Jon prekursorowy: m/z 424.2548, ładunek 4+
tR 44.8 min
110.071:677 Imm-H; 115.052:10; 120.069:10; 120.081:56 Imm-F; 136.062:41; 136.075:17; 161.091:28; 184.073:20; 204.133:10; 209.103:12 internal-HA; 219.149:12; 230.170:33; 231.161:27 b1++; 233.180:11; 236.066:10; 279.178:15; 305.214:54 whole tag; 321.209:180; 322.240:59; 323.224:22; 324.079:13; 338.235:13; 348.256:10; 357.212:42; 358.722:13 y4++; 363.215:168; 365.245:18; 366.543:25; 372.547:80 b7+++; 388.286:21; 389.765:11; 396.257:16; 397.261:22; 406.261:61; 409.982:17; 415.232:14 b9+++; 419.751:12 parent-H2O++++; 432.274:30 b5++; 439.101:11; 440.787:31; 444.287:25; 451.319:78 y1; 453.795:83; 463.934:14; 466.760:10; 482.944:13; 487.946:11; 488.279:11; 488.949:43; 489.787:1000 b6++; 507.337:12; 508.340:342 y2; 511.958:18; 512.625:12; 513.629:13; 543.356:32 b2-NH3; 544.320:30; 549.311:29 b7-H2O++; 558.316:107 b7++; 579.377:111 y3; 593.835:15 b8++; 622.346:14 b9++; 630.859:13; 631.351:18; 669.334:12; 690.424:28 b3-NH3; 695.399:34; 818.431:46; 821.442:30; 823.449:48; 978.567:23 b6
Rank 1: [TMTpro]-RVFVGDHAGK[TMTpro]
Probability correct: 99%
Calculated monoisotopic mass: 1692.9921 Da; Error: -1.2 ppm; Protein: BLOC-2 complex member HPS5 (HPS5, Q9UPZ3); Observed mass: 1692.990 Da; Cleavage: one end was not made by the enzyme; Residues whose order the peaks leave open: V2-G5

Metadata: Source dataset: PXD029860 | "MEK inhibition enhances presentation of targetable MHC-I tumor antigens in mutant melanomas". Sample: Homo sapiens. The study asks how MEK inhibition changes the repertoire of MHC-I-presented peptides in NRAS or BRAF mutant melanoma cell lines. Quantitative immunopeptidomics, with ubiquitination and protein expression profiling, compared MEK inhibitor-treated cells with controls to find upregulated tumor antigens that can then be targeted with pMHC-specific T cell engagers and antibody drug conjugates. The digesting enzyme was trypsin. Instrument: Orbitrap Exploris 480; fragmentation: HCD.